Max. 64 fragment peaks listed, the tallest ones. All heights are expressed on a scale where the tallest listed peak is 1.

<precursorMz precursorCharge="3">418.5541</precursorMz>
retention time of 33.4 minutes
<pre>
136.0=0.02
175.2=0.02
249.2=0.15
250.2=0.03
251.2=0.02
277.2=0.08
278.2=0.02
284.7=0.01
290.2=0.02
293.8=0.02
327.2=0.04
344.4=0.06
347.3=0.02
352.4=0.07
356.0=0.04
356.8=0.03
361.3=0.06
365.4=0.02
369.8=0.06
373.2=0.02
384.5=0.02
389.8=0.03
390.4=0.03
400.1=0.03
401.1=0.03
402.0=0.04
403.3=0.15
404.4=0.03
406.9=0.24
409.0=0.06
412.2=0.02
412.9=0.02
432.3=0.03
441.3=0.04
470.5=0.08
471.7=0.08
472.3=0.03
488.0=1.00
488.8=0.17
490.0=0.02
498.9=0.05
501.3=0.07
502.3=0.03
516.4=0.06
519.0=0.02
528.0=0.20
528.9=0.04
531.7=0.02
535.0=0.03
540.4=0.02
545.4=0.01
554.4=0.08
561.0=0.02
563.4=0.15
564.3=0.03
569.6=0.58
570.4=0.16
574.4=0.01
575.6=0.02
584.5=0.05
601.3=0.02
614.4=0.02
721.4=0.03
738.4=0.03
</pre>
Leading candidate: KEDIDHILDR
Reliability: 0.99
Calculated monoisotopic mass: 1252.6412 Da
Precursor mass error: -0.6 ppm
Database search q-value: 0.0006
Measured neutral mass: 1252.640 Da
Ion assignments:
403.3  y3
404.4  y3 isotope
441.3  y7++
498.9  y8++
516.4  y4
540.4  b9++
554.4  y9-H2O++
563.4  y9++
601.3  b5
738.4  b6

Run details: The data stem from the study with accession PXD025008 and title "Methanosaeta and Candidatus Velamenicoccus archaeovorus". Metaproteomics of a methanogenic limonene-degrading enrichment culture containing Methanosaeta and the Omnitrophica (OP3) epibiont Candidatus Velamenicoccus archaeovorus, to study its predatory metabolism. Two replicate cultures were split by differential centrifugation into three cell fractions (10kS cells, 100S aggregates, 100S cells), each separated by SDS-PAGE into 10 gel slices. Recorded for this sample: run type: fraction series; organism: Methanosaeta and Candidatus Velamenicoccus archaeovorus (enrichment culture); material: cells; medium: methanogenic medium with limonene as carbon source; fraction: gel slice 02. The protein sample was treated with trypsin for digestion. MS/MS on LTQ Orbitrap Velos, fragmentation by CID. The fragment scans are low resolution (about ±0.5 m/z).